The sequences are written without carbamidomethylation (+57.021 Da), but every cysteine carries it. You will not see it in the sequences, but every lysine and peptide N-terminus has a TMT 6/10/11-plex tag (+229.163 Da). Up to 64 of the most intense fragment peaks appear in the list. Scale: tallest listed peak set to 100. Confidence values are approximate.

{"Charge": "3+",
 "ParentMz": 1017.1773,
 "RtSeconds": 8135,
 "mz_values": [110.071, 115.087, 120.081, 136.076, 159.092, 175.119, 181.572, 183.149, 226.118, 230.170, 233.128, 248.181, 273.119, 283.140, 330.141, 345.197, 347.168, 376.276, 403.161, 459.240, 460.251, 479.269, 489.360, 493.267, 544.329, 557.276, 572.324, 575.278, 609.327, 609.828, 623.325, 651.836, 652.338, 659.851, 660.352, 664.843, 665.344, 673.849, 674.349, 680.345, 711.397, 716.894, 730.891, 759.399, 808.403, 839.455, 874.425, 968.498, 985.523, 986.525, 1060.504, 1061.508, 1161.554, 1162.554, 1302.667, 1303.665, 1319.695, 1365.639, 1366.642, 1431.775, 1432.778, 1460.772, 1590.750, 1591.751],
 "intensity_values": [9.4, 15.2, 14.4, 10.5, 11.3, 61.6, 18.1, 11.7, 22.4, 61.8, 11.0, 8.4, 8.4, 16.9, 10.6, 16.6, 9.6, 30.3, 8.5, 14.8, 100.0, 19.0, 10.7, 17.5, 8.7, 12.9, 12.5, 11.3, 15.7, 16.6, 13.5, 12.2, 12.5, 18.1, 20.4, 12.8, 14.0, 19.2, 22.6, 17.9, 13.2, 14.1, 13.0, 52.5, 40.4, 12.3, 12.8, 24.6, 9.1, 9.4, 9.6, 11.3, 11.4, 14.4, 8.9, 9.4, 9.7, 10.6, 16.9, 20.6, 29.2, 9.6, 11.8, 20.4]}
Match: DNIRQEPYTLPQGFTWDALDLGDR (secure)
PTMs: only the fixed ones; Chemical formula: C133[13C]4H206N35[15N]O43; Theoretical neutral mass: 3048.5144 Da; Error: -1.4 ppm; Organism: Mus musculus; Neutral mass: 3048.510 Da
Assigned peaks: {"175.119": "y1", "347.168": "y3", "460.251": "y4", "575.278": "y5", "759.399": "y7", "874.425": "y8", "1060.504": "y9", "1161.554": "y10", "1365.639": "y12", "1590.750": "y14", "345.197": "b1", "459.240": "b2", "572.324": "b3", "985.523": "b6", "493.267": "b6 2+", "623.325": "b8 2+", "673.849": "b9 2+", "273.119": "y2-NH3", "330.141": "y3-NH3", "711.397": "b4-NH3", "839.455": "b5-NH3", "968.498": "b6-NH3", "664.843": "b9-H2O 2+", "544.329": "a3", "226.118": "int. PQ", "283.140": "int. PQG", "403.161": "int. TWD", "120.081": "imm F", "136.076": "imm Y", "159.092": "imm W", "230.170": "cleaved tag", "665.344": "b9-H2O 2+ isotope", "674.349": "b9 2+ isotope", "986.525": "b6 isotope", "1061.508": "y9 isotope", "1162.554": "y10 isotope", "1366.642": "y12 isotope", "1591.751": "y14 isotope"}

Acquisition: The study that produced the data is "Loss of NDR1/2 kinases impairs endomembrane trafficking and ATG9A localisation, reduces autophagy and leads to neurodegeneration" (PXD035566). The sample comes from Mus musculus. The sample: strain: C57BL/6J background; material: hippocampus; time: postnatal day 20; extract: total proteome (phospho-enrichment flow-through), high-pH reversed-phase fraction; tmt mix: 5 control and 5 Ndr1/2 double knockout hippocampi; fraction: high-pH fraction 4. Enzyme used for proteolysis: trypsin. The fragmentation method was HCD, and the measurements were made on Orbitrap Eclipse.